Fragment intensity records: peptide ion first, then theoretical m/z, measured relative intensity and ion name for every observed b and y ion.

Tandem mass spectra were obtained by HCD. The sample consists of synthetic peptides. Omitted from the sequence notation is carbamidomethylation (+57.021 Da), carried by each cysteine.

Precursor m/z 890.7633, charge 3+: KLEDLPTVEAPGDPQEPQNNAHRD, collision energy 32
242.186	6	b2+
290.146	19	y2+
371.229	10	b3+
399.224	4	b7++
427.205	30	y3+
427.697	1	y7++
448.758	2	b8++
476.223	42	y8++
486.256	15	b4+
513.279	4	b9++
540.745	4	y9++
599.340	33	b5+
604.774	2	y10++
612.285	12	y5+
653.300	67	y11++
696.393	1	b6+
726.328	15	y6+
739.324	2	y13++
787.851	25	y14++
797.440	14	b7+
823.369	7	y15++
854.386	6	y7+
896.509	17	b8+
951.439	100	y8+
1025.551	14	b9+
1036.475	5	y19++
1080.482	17	y9+
1096.589	22	b10+
1208.540	3	y10+
1305.593	17	y11+
1365.690	8	b13+

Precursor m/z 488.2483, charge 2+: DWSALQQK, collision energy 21
147.113	2	y1+
275.171	3	y2+
302.114	42	b2+
389.146	6	b3+
403.230	6	y3+
430.735	3	y7++
460.183	2	b4+
516.314	12	y4+
573.267	3	b5+
587.351	18	y5+
674.383	100	y6+

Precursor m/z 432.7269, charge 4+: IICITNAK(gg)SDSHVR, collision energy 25
175.119	9	y1+
206.127	3	y3++
227.175	20	b2+
249.643	13	y4++
274.187	10	y2+
338.509	6	y8+++
350.672	19	y6++
376.523	2	y9+++
387.206	13	b3+
410.206	2	y10+++
411.246	5	y3+
447.901	2	y11+++
471.741	27	y7++
498.278	12	y4+
500.290	2	b4+
501.244	61	y12+++
507.260	31	y8++
538.939	16	y13+++
564.281	28	y9++
613.305	16	y5+
614.805	100	y10++
615.811	16	b10++
671.347	39	y11++
700.337	40	y6+
715.381	3	b6+
751.362	24	y12++
942.475	7	y7+
1013.512	6	y8+

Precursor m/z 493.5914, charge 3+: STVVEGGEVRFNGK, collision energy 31
147.113	16	y1+
189.087	28	b2+
204.134	10	y2+
288.155	9	b3+
318.177	2	y3+
360.711	6	y6++
425.233	1	y7++
453.743	6	y8++
465.246	2	y4+
482.254	50	y9++
546.775	97	y10++
596.309	100	y11++
621.347	5	y5+
638.320	5	b12++
645.844	37	y12++
696.367	2	y13++
720.415	11	y6+
849.458	3	y7+
906.479	9	y8+
963.501	49	y9+
1092.543	30	y10+
1191.612	2	y11+

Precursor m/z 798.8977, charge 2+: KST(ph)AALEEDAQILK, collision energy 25
147.113	28	y1+
216.134	37	b2+
260.197	47	y2+
373.281	21	y3+
397.148	60	b3+
468.185	23	b4+
501.340	10	y4+
539.223	61	b5+
548.732	10	b10++
572.377	61	y5+
612.761	25	b11++
652.307	51	b6+
669.303	33	b12++
687.404	22	y6+
725.845	14	b13++
781.349	40	b7+
816.446	38	y7+
910.392	13	b8+
945.489	73	y8+
1025.419	45	b9+
1058.573	95	y9+
1096.456	12	b10+
1129.610	71	y10+
1200.647	100	y11+
1224.514	38	b11+
1337.599	41	b12+
1381.661	12	y12+
1450.682	17	b13+
1468.693	17	y13+

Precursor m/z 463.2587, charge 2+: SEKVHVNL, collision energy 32
132.102	20	y1+
217.082	54	b2+
246.145	54	y2+
291.156	31	b5++
340.690	20	b6++
345.177	8	b3+
355.221	10	y6++
397.711	59	b7++
419.743	7	y7++
444.245	30	b4+
482.272	29	y4+
581.304	100	b5+
680.373	47	b6+
709.436	55	y6+
794.416	8	b7+
838.478	5	y7+

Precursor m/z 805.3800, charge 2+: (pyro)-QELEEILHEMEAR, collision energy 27
175.119	8	y1+
241.082	2	b2+
246.156	40	y2+
354.166	30	b3+
375.199	8	y3+
386.674	9	y6++
443.216	8	y7++
483.209	34	b4+
499.758	14	y8++
506.239	24	y4+
564.279	19	y9++
612.251	56	b5+
628.801	15	y10++
635.282	42	y5+
685.343	14	y11++
725.335	28	b6+
772.341	100	y6+
838.419	6	b7+
885.425	81	y7+
975.478	13	b8+
998.509	23	y8+
1104.521	10	b9+
1127.551	12	y9+
1235.561	4	b10+
1256.594	4	y10+
1364.604	16	b11+
1435.641	4	b12+

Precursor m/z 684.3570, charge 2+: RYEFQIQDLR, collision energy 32
175.119	10	y1+
288.203	100	y2+
449.214	5	b3+
724.341	5	b5+
837.425	2	b6+
919.500	2	y7+
1080.511	58	b8+
1211.605	5	y9+

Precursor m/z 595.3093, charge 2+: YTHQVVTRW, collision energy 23
205.097	3	y1+
265.118	3	b2+
361.198	3	y2+
402.177	15	b3+
462.246	8	y3+
463.254	100	y7++
493.264	31	b8++
513.778	15	y8++
530.236	12	b4+
561.314	16	y4+
629.304	12	b5+
660.383	21	y5+
728.373	6	b6+
788.441	27	y6+
829.420	1	b7+
925.500	9	y7+
985.521	2	b8+

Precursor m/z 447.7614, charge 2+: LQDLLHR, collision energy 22
175.119	10	y1+
242.150	36	b2+
312.178	12	y2+
327.190	3	y5++
357.177	14	b3+
391.219	24	y6++
425.262	15	y3+
470.261	5	b4+
538.346	15	y4+
583.345	2	b5+
653.373	100	y5+
720.404	5	b6+
781.432	14	y6+